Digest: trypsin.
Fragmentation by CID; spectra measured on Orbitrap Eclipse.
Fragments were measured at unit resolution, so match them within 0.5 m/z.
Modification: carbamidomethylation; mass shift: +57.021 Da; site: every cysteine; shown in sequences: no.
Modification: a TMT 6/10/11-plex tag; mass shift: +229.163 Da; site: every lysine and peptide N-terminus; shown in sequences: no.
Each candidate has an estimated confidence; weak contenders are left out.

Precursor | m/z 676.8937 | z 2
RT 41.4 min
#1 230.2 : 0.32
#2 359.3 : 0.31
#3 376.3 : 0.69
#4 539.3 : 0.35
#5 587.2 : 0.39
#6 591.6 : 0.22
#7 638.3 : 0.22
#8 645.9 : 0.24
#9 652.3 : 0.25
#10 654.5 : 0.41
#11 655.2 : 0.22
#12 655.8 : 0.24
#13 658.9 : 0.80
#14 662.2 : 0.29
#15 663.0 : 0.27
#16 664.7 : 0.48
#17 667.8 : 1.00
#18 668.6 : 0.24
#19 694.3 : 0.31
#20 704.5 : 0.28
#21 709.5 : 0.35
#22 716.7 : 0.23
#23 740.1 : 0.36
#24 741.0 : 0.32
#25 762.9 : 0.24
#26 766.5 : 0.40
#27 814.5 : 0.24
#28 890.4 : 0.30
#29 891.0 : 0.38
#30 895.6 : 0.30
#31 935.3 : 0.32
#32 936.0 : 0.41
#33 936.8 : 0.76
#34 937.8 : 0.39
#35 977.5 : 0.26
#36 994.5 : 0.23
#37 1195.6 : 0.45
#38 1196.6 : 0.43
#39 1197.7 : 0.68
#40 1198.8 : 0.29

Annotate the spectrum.
y1 +K 376.3 | y2 +Y 539.3 | y3 +L 652.3 | y4 +N 766.5 | y5 +E 895.6 | y6 +V 994.5 | b1 +E 359.3 | b5 814.5 | b6 +Y 977.5 | precursor-H2O^2 667.8

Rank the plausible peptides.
{"EVENLYK": 0.99}

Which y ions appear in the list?
y1, y2, y3, y4, y5 and y6.

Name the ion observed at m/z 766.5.
The m/z 766.5 peak is y4, meaning the last 4 residues (NLYK), charge 1+.

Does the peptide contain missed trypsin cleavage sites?
None present.

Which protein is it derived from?
Histone PARylation factor 1 (Hpf1, Q8CFE2), residues 40 to 46.